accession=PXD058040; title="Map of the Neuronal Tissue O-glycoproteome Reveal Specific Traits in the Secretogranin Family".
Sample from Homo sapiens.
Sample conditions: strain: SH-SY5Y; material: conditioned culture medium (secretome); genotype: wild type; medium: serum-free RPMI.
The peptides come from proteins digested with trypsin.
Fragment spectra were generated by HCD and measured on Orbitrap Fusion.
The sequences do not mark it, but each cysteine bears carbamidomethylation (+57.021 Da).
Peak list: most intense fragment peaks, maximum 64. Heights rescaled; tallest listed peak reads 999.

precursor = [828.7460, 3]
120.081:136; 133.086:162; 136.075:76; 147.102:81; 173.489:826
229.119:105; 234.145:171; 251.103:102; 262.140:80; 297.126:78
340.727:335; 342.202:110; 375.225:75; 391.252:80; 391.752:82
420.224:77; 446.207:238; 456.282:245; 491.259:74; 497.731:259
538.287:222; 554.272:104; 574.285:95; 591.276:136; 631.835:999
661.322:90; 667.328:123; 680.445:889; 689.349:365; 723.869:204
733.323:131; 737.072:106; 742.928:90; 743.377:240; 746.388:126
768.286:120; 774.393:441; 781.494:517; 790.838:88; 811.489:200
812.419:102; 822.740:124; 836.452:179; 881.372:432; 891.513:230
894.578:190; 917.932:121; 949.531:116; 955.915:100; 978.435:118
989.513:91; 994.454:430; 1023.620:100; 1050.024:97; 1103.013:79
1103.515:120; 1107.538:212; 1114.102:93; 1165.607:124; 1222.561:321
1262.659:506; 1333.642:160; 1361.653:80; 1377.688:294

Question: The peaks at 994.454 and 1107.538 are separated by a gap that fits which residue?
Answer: They sit 113.084 apart, and that matches leucine or isoleucine (L/I) (residue mass 113.084).

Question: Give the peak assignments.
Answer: imm Y (136.075), b2 (229.119), y2 (262.140), int. DLL (342.202), y3 (375.225), y4 (538.287), y11(2+) (631.835), y12(2+) (689.349), b6 (768.286), precursor-18(3+) (822.740), y7 (836.452), b7 (881.372), y8 (949.531), y17-17(2+) (989.513), b8 (994.454), b9 (1107.538), y10 (1165.607), b10 (1222.561), y11 (1262.659), y12 (1377.688)

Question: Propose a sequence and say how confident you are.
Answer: LDM[Oxidation]NYDLLLDPSEINAIYLDK
Confidence in the match: 99%
Looks chimeric with: DYPVVSIEDPFDQDDWAAWSK [z=3] - y2 (234.145), y3 (420.224), y4 (491.259), b5 (574.285), b6 (661.322), y8 (978.435)